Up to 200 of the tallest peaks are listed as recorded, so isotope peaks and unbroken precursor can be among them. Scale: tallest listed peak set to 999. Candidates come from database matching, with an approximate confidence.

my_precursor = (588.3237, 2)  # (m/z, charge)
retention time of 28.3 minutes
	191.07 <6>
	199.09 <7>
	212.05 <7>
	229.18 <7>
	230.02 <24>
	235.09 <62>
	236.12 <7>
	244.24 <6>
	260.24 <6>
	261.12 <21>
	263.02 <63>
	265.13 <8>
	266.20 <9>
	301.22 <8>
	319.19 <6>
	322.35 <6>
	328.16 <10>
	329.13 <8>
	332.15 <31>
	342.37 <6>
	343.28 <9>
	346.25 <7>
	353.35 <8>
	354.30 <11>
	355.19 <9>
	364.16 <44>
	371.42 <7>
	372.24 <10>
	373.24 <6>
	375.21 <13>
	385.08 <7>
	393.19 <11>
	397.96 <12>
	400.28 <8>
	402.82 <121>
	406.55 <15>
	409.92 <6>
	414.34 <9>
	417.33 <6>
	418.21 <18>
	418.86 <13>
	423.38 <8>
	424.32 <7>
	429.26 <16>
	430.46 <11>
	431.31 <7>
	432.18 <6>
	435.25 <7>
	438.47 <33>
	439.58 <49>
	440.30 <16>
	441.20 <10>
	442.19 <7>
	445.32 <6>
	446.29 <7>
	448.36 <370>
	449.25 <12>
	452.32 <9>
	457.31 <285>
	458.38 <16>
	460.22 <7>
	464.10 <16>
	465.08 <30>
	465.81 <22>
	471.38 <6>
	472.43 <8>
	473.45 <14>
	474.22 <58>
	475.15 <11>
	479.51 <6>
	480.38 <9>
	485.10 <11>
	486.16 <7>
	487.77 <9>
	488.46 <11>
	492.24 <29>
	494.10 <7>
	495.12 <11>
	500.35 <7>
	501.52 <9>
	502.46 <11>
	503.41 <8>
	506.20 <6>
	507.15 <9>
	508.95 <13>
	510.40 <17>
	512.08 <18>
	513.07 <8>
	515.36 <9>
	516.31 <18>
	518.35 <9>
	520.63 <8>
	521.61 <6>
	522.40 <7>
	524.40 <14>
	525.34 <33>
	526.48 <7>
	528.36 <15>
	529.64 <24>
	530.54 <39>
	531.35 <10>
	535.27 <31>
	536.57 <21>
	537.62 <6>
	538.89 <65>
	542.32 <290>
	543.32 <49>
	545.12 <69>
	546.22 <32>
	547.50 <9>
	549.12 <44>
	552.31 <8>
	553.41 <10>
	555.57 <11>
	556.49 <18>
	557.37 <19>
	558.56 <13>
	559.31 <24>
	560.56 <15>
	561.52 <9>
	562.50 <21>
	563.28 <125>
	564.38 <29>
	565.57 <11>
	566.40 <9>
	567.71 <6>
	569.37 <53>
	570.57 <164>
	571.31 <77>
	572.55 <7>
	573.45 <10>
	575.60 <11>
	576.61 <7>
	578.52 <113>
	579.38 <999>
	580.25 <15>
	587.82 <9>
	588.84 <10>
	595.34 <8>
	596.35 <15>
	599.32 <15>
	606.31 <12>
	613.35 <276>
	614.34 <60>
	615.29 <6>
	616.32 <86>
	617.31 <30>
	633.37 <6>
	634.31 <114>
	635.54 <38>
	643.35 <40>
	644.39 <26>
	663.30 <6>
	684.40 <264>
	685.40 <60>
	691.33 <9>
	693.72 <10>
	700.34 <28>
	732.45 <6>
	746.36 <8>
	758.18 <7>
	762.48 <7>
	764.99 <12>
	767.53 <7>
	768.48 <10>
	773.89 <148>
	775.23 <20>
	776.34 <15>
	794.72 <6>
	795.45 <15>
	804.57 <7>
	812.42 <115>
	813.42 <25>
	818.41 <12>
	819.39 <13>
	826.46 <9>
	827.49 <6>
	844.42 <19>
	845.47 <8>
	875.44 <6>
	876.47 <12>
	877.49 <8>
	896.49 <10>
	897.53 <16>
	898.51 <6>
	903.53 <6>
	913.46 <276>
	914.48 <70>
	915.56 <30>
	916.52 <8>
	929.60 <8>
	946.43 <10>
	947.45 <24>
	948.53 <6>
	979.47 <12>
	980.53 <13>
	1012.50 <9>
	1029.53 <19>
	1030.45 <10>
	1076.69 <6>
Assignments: [(261.12, "y2 +NK"), (332.15, "y3 +A"), (542.32, "y5 +PL"), (613.35, "y6 +A"), (684.40, "y7 +A"), (812.42, "y8 +Q"), (913.46, "y9 +T"), (457.31, "y9++"), (538.89, "y10++ +Y"), (364.16, "b3 +VYT"), (492.24, "b4 +Q"), (563.28, "b5 +A"), (634.31, "b6 +A"), (525.34, "y5-NH3"), (448.36, "y9-H2O++"), (474.22, "b4-H2O"), (616.32, "b6-H2O"), (235.09, "a2"), (535.27, "a5"), (579.38, "precursor-H2O++"), (475.15, "b4-H2O 13C"), (526.48, "y5-NH3 13C"), (543.32, "y5 13C"), (564.38, "b5 13C"), (614.34, "y6 13C"), (685.40, "y7 13C"), (813.42, "y8 13C"), (914.48, "y9 13C")]
Shortlist: {"VYTQAAPLANK": "confident"}
Modifications: none
Matched intensity: 58%
Bonds covered: 8 of 10
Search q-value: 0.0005
Measured neutral mass: 1174.633 Da

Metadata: The digest was prepared with trypsin. The mass spectrometer used was LTQ Orbitrap Velos, with CID as the fragmentation method. The fragment scans are low resolution (about ±0.5 m/z).